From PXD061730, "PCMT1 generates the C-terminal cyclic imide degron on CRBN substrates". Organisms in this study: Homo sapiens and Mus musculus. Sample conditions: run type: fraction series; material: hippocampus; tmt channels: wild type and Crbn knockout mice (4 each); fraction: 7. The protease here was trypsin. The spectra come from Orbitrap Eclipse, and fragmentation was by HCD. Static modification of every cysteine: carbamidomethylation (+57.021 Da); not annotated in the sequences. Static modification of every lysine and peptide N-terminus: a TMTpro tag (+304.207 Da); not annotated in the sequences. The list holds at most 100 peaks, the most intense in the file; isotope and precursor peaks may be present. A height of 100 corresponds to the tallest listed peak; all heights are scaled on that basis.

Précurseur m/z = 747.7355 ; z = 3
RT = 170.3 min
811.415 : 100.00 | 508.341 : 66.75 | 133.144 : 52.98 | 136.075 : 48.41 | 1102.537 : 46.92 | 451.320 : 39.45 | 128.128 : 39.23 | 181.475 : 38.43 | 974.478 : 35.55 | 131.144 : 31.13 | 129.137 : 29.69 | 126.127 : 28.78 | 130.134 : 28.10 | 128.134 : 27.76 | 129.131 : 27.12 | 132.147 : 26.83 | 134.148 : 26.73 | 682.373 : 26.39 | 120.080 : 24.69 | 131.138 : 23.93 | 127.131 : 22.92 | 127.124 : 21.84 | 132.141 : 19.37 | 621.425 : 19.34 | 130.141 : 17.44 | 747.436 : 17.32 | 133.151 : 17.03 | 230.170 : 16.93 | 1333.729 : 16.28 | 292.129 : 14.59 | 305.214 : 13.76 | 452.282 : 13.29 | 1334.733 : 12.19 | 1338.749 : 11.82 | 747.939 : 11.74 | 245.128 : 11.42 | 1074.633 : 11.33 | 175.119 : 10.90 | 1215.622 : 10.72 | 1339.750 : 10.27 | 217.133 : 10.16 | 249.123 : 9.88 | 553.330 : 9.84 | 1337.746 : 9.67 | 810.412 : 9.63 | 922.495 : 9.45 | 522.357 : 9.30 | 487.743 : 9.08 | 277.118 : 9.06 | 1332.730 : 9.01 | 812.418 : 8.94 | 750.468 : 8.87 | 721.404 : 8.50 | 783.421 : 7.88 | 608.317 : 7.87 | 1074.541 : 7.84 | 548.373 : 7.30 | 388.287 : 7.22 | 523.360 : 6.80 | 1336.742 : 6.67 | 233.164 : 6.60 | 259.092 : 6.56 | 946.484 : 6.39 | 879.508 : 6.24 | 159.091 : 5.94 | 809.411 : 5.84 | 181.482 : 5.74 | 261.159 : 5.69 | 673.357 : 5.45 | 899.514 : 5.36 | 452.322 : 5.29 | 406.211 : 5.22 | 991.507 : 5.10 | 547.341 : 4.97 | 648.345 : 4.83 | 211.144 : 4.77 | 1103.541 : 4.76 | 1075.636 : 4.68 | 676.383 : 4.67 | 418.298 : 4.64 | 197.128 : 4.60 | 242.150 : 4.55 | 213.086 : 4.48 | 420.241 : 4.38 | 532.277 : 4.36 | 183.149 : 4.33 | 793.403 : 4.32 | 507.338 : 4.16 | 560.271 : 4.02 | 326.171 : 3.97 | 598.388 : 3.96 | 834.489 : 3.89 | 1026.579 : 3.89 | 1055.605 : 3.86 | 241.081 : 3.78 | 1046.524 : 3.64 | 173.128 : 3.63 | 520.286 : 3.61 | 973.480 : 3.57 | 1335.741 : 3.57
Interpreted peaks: 451.320 -> y1 +K | 508.341 -> y2 +G | 621.425 -> y3 +L | 750.468 -> y4 +E | 879.508 -> y5 +E | 1026.579 -> y6 +F | 452.282 -> b1 +F | 553.330 -> b2 +T | 682.373 -> b3 +E | 811.415 -> b4 +E | 974.478 -> b5 +Y | 1102.537 -> b6 +Q | 1215.622 -> b7 +L | 793.403 -> b4-H2O | 783.421 -> a4 | 946.484 -> a5 | 1074.541 -> a6 | 233.164 -> int LF-CO | 241.081 -> int EE-H2O | 242.150 -> int QL | 249.123 -> int FE-CO | 259.092 -> int EE | 261.159 -> int LF | 277.118 -> int FE | 292.129 -> int YQ | 120.080 -> imm F | 136.075 -> imm Y | 305.214 -> whole tag | 126.127 -> reporter ion | 127.124 -> reporter ion | 127.131 -> reporter ion | 128.128 -> reporter ion | 128.134 -> reporter ion | 129.131 -> reporter ion | 129.137 -> reporter ion | 130.134 -> reporter ion | 130.141 -> reporter ion | 131.138 -> reporter ion | 131.144 -> reporter ion | 132.141 -> reporter ion | 132.147 -> reporter ion | 133.144 -> reporter ion | 133.151 -> reporter ion | 134.148 -> reporter ion | 452.322 -> y1 13C | 812.418 -> b4 13C | 1103.541 -> b6 13C
Candidates, best first: {"FTEEYQLFEELGK": "99%"}
Modified residues: only the fixed ones; Monoisotopic mass: 2240.1862 Da; Share of listed intensity explained: 71%